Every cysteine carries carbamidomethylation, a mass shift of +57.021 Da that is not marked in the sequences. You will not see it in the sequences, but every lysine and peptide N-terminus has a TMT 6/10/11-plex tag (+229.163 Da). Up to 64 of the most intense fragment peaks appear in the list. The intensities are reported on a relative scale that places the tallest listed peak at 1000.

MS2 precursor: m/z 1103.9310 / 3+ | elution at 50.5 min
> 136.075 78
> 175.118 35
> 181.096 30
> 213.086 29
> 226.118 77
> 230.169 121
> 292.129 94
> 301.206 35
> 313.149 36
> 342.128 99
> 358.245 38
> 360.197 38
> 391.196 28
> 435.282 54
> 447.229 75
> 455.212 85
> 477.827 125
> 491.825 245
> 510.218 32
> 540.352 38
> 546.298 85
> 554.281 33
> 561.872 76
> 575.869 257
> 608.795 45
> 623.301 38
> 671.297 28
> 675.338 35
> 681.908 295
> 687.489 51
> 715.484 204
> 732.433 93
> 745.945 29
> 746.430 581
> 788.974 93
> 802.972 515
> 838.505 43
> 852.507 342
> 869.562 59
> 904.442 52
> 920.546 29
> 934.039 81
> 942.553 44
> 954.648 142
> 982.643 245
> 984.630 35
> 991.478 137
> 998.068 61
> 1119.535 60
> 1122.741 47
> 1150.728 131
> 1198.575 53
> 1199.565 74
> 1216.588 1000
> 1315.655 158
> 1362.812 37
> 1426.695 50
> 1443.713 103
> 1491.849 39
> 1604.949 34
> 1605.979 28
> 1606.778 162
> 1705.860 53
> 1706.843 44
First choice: AGKPGLPAPDELVYQVPQSTQEVSGAGR 99%
Calculated monoisotopic mass: 3308.7770 Da
Mass error: -1.8 ppm
Matched intensity: 90%
Bonds covered: 21 of 27
From protein: Discoidin, CUB and LCCL domain-containing protein 2 (DCBLD2, Q96PD2)
Organism: Homo sapiens
Precursor neutral mass: 3308.771 Da
Residues whose order the peaks leave open: G2-K3, P4-G5, P9-D10, T20-Q21, G25-G27
Peak identities:
136.08  immonium Y
175.12  y1+
213.09  int PD
226.12  int PQ
230.17  cleaved tag
292.13  int YQ
301.21  b1+
313.15  int PQS
342.13  int PDE
358.25  b3++
360.20  y4+
391.20  int VYQ
435.28  b5++
447.23  y5+
455.21  int PDEL
491.83  b6++
510.22  int PAPDE
540.35  b7++
546.30  y6+
554.28  int PDELV
575.87  b8++
608.80  y12++
623.30  int PAPDEL
671.30  int PQSTQE
675.34  y7+
681.91  b10++
687.49  a3+
715.48  b3+
746.43  b11++
802.97  b12++
852.51  b13++
869.56  b5+
904.44  y9+
934.04  b14++
954.65  a6+
982.64  b6+
991.48  y10+
998.07  b15++
1119.54  y11+
1122.74  a8+
1150.73  b8+
1198.58  y12-H2O+
1199.57  y12-NH3+
1216.59  y12+
1315.66  y13+
1362.81  b10+
1426.70  y14-NH3+
1443.71  y14+
1491.85  b11+
1604.95  b12+
1606.78  y15+

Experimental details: The sample analysed here came from Homo sapiens. Conditions of this sample: strain: SaOS-2; material: osteosarcoma cells; tmt mix: MST4 overexpression and empty vector control, three replicates each. The digestion used trypsin. Data were collected with HCD fragmentation on Orbitrap Fusion.